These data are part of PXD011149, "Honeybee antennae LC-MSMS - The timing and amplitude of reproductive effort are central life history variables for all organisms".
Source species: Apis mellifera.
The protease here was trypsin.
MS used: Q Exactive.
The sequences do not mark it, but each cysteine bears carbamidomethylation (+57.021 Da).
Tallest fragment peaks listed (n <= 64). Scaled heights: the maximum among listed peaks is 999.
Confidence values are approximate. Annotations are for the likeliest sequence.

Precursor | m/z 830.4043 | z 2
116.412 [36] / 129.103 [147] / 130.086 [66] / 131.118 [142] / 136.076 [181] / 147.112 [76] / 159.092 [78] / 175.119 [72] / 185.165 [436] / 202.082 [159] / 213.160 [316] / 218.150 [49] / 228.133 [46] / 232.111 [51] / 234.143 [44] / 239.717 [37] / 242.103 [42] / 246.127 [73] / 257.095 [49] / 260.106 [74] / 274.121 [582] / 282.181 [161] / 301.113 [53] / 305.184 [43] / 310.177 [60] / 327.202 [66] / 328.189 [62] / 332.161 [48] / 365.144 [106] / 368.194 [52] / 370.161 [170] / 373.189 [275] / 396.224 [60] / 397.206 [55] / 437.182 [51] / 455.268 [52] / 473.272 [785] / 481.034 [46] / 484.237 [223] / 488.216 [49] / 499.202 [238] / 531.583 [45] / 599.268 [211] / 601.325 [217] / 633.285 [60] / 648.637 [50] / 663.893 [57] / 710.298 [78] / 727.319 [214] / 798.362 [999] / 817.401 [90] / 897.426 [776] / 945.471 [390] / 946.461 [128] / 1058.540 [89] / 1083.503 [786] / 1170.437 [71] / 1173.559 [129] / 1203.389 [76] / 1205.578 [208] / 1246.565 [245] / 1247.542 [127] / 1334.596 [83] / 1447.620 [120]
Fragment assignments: 129.103 is y1-H2O, 130.086 is y1-NH3, 136.076 is immonium Y, 147.112 is y1, 159.092 is immonium W, 185.165 is a2, 202.082 is int NS, 213.160 is b2, 228.133 is int LN, 310.177 is y2, 327.202 is b3, 365.144 is int NSY, 396.224 is b4-H2O, 397.206 is y3, 437.182 is int SYW, 484.237 is y4, 599.268 is y5, 710.298 is y6-NH3, 727.319 is y6, 798.362 is y7, 897.426 is y8, 1083.503 is y9, 1246.565 is y10
Likeliest peptide: VLNSYWVAQDSSYK
Match probability: 99%
Other candidates: none close
Mods: none
Share of listed intensity explained: 51%
Bonds covered: 12 of 13
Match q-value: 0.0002
Source protein: Ribosomal protein L15 (413137, A0A7M7TFK8)
Organism: Apis mellifera
Residues whose order the peaks leave open: V1-L2
Probable second peptide in the scan: LCVIDIGATDGAPAASK (2+, m/z 829.92): 234.143 is y2, 274.121 is b2, 305.184 is y3, 373.189 is b3, 473.272 is y5, 601.325 is y7, 817.401 is y9, 1058.540 is y12